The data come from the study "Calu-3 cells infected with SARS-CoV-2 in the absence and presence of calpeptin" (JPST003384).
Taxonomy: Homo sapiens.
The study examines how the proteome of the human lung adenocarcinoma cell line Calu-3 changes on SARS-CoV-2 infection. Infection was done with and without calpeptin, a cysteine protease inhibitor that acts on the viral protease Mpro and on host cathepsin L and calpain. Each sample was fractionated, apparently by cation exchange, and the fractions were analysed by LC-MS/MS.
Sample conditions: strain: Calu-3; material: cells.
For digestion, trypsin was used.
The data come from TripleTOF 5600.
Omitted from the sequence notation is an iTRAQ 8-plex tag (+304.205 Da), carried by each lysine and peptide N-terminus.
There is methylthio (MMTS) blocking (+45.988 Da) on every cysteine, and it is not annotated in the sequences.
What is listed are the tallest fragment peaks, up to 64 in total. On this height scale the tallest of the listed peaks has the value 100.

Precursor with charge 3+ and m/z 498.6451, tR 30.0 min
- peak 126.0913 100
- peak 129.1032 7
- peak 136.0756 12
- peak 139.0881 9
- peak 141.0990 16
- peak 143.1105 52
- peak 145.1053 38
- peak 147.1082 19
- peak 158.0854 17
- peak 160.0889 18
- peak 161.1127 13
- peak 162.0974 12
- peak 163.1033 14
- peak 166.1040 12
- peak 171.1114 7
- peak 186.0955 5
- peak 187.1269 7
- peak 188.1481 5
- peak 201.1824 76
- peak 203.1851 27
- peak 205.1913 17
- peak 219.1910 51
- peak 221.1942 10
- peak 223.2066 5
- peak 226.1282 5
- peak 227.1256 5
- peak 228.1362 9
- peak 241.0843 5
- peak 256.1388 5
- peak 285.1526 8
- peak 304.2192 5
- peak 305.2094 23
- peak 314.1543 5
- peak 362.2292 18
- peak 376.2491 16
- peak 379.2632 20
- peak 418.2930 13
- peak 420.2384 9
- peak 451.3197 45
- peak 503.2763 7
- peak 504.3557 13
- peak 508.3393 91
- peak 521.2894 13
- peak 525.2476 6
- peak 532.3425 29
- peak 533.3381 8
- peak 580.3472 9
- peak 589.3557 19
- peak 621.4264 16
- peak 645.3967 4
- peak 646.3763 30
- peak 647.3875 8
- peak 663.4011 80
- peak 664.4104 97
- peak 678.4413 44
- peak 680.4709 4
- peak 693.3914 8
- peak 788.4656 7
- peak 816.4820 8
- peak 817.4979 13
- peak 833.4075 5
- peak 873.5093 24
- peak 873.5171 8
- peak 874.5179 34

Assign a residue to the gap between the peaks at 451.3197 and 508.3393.
The match is glycine (G): gap 57.0196, residue mass 57.0215.

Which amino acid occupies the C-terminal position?
Lysine (K)

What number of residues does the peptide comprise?
Number of residues: 10.

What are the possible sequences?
{"IGGGGVQLGK": "99%"}

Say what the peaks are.
451.3197: y1
508.3393: y2
621.4264: y3
418.2930: b1
532.3425: b3
589.3557: b4
646.3763: b5
873.5093: b7

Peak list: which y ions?
y1, y2 and y3.

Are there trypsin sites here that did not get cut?
There are none.